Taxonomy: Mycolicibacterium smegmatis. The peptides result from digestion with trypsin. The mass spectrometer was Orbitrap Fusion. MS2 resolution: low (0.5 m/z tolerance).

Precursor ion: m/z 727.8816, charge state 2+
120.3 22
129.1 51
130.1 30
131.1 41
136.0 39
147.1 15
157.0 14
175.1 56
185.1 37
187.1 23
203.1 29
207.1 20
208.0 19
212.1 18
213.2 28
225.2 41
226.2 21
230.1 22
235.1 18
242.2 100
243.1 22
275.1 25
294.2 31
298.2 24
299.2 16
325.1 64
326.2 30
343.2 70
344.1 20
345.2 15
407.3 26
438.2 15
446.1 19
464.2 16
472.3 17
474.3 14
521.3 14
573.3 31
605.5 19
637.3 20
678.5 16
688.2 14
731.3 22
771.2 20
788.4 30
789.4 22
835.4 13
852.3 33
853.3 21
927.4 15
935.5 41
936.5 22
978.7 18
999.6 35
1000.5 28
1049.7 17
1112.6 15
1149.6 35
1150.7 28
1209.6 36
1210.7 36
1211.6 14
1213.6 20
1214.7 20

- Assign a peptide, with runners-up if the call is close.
  #1 IQTIFGGTTEIM[Oxidation]K (99%)

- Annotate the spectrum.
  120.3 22 ?
129.1 51 y1-H2O
130.1 30 ?
131.1 41 ?
136.0 39 ?
147.1 15 y1
157.0 14 ?
175.1 56 ?
185.1 37 ?
187.1 23 ?
203.1 29 ?
207.1 20 ?
208.0 19 ?
212.1 18 ?
213.2 28 ?
225.2 41 b2-NH3
226.2 21 ?
230.1 22 ?
235.1 18 ?
242.2 100 b2
243.1 22 ?
275.1 25 ?
294.2 31 y2
298.2 24 ?
299.2 16 ?
325.1 64 b3-H2O
326.2 30 ?
343.2 70 b3
344.1 20 ?
345.2 15 ?
407.3 26 y3
438.2 15 b4-H2O
446.1 19 ?
464.2 16 ?
472.3 17 ?
474.3 14 ?
521.3 14 ?
573.3 31 ?
605.5 19 ?
637.3 20 y5
678.5 16 ?
688.2 14 ?
731.3 22 ?
771.2 20 ?
788.4 30 ?
789.4 22 ?
835.4 13 y8-NH3
852.3 33 y8
853.3 21 y8 isotope
927.4 15 ?
935.5 41 ?
936.5 22 ?
978.7 18 ?
999.6 35 y9
1000.5 28 y9 isotope
1049.7 17 ?
1112.6 15 y10
1149.6 35 ?
1150.7 28 ?
1209.6 36 ?
1210.7 36 ?
1211.6 14 ?
1213.6 20 y11
1214.7 20 ?

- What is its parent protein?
  Acyl-[acyl-carrier-protein] dehydrogenase MbtN (MSMEI_5062, I7GDP0), residues 359 to 371.

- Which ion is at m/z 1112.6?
  Ion: y10. m/z: 1112.6. Corresponds to the last 10 residues (IFGGTTEIMK), charge 1+.

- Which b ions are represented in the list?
  b2 and b3.

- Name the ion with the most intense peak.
  The peak at m/z 242.2 is assigned to b2, which represents the first 2 residues (IQ), charge 1+.